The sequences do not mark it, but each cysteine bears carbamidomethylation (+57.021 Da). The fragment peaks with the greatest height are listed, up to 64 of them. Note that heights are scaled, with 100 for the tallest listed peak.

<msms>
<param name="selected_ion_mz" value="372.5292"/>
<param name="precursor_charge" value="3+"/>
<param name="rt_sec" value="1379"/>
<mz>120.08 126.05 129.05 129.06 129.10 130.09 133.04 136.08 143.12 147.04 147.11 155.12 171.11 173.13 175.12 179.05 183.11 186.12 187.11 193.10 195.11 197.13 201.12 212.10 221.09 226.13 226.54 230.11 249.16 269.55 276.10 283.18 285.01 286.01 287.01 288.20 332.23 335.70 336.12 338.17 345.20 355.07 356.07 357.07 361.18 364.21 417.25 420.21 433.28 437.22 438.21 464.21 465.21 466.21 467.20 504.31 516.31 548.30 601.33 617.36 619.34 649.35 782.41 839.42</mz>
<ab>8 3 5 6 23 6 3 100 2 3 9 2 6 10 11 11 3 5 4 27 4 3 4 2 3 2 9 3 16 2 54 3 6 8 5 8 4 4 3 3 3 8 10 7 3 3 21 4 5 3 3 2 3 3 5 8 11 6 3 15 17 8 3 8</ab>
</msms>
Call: YLGYDATGKK
Certainty: very high
From protein: Peptide ABC transporter substrate-binding protein (CBS1_06675, A0ABX5QSF3); Protein positions: 21-30; Taxon: Fervidobacterium changbaicum; Neutral mass: 1114.566 Da; Specificity: one end was not made by the enzyme; Order not shown by the fragments: Y1-L2, G8-K9
Peak assignments: 129.10 -> y1-H2O; 130.09 -> y1-NH3; 136.08 -> immonium Y; 147.11 -> y1; 212.10 -> int(ATG-H2O); 230.11 -> int(ATG); 249.16 -> a2; 332.23 -> y3; 336.12 -> int(GYD); 420.21 -> y8^2; 433.28 -> y4; 504.31 -> y5; 601.33 -> y6-H2O; 619.34 -> y6; 782.41 -> y7; 839.42 -> y8

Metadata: The specimen is from Fervidobacterium changbaicum. Conditions of this sample: strain: CBS-1; genome: CP026721. Digest: trypsin. Note that the instrument was Orbitrap Exploris 480.